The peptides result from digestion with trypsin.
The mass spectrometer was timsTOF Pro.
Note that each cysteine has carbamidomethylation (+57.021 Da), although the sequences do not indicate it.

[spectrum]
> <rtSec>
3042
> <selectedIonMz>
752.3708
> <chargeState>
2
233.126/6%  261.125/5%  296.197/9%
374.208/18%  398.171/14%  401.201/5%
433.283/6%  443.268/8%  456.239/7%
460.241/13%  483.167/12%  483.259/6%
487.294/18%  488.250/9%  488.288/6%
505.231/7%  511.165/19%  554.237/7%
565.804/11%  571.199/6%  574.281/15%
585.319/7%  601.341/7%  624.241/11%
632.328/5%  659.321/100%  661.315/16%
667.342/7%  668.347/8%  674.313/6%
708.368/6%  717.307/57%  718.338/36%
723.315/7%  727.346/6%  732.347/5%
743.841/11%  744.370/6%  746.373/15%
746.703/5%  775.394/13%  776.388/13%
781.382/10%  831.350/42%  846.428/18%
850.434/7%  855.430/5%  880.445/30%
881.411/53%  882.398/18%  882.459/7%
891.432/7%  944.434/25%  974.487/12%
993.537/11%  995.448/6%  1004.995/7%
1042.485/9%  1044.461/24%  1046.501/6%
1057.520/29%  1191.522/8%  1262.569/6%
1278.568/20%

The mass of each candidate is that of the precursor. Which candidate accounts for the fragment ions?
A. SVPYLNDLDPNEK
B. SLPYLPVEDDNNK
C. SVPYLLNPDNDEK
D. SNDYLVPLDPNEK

Answer: C (SVPYLLNPDNDEK). Matched b and y ions stand at 3 for A, 0 for B, 6 for C and 1 for D.

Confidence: confident
Identified fragments:
y4 505.231
y6 +PD 717.307
y7 +N 831.350
y8 +L 944.434
y9 +L 1057.520
y11 2+ +PY 659.321
int PYL 374.208
int PYLL 487.294
int PDNDE 571.199
Probable second peptide in the scan: LISFYYGSNPSEK/2 at m/z 752.87, with y4 460.241, y5 574.281, y6 661.315, y7 718.338, y9 1044.461, y11 1278.568